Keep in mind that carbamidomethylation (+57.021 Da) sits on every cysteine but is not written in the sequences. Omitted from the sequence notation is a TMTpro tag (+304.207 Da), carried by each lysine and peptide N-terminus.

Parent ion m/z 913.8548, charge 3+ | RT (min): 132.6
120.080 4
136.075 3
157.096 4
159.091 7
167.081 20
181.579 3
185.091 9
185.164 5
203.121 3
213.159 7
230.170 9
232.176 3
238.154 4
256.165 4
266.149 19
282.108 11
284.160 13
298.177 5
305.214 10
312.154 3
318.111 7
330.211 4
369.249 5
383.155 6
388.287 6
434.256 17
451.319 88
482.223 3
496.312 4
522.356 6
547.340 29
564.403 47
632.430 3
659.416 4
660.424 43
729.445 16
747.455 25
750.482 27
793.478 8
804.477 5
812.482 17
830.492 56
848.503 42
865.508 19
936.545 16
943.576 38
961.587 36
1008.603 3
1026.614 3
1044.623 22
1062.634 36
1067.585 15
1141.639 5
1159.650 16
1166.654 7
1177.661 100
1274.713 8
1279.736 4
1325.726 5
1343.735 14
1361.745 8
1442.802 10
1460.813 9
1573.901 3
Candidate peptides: {"ELLSTITDPSVIVMADWLK": "confident"}
Modified residues: only the fixed ones; Formula: C113[13C]14H209N23[15N]4O36S; Calculated mass: 2738.5425 Da; Precursor mass error: +0.0 ppm; Intensity explained: 87%; Backbone bonds with an ion: 18 of 18; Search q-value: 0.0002; From protein: Oxysterol-binding protein-related protein 8 (Osbpl8, B9EJ86); Protein positions: 138-156; Species: Mus musculus; Observed mass: 2738.543 Da; Residues the ladder does not order: none
Explained peaks: b8 1177.661; y1 451.319; b5-H2O 830.492; y2 564.403; b3 660.424; b5 848.503; b6-H2O 943.576; b7 1062.634; b6 961.587; b2 547.340; y3 750.482; b4 747.455; b7-H2O 1044.623; internal PS-H2O 167.081; y4 865.508; internal PSV-H2O 266.149; b1 434.256; b8-H2O 1159.650; b4-H2O 729.445; y5 936.545; y6 1067.585; b10-H2O 1343.735; internal PSV 284.160; b11-H2O 1442.802; intact tag 305.214; internal PS 185.091; b11 1460.813; b10 1361.745; b9 1274.713; imm. W 159.091; y7 1166.654; internal VI 213.159; internal MAD 318.111; internal VI-CO 185.164; internal PS-CO 157.096; y8 1279.736; internal PSVIV 496.312; a3 632.430; b12 1573.901

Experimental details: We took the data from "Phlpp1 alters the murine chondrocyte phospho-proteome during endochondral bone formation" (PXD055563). The sample was prepared from Mus musculus. Conditions of this sample: material: chondrocytes; extract: total protein (unenriched); fraction: 03. Proteins were cut into peptides with trypsin. Data were collected on Orbitrap Fusion Lumos.